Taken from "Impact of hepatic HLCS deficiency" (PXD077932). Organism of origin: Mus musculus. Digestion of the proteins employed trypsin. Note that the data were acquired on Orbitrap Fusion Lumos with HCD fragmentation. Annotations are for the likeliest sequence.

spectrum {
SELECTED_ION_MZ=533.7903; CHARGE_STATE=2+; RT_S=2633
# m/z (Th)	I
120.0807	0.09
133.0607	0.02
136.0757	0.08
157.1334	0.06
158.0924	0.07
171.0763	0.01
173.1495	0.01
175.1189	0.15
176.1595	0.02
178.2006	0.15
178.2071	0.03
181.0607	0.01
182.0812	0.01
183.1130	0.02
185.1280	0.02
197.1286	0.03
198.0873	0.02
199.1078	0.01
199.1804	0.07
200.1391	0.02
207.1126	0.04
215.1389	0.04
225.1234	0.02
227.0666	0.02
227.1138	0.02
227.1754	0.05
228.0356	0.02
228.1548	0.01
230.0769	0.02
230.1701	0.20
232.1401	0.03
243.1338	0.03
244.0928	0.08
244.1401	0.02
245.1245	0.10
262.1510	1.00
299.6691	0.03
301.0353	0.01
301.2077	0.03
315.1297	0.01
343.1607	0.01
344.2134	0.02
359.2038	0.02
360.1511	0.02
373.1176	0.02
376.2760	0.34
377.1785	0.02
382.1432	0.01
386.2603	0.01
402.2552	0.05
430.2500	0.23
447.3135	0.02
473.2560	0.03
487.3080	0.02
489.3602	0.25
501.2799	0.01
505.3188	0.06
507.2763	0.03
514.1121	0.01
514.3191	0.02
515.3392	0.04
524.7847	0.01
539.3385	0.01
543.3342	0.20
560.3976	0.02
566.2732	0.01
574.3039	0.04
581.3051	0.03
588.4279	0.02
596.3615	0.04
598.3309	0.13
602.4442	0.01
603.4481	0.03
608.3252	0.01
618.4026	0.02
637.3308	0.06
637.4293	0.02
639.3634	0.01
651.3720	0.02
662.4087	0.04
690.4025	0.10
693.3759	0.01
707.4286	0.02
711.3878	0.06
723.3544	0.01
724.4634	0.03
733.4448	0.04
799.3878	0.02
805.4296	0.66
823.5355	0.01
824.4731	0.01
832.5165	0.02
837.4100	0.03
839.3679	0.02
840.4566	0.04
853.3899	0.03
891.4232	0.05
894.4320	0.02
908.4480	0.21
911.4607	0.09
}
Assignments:
ion	m/z
y(1)	175.1189
y(2)	262.1510
y(3)	377.1785
b(3)	543.3342
b(4)	690.4025
b(5)	805.4296
y(1)-17	158.0924
y(2)-18	244.1401
y(2)-17	245.1245
y(3)-17	360.1511
a(3)	515.3392
a(4)	662.4087
parent-18^2	524.7847
immonium F	120.0807
whole tag	230.1701
What it could be: {"[+229.1629]-LEAFN[+0.9840]SR": "probable, 90%"}
Modified residues: a TMT 6/10/11-plex tag on the N-terminus and deamidation on N5; Explained intensity: 44%; Bonds covered: 4 of 6; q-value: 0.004; Observed mass: 1065.566 Da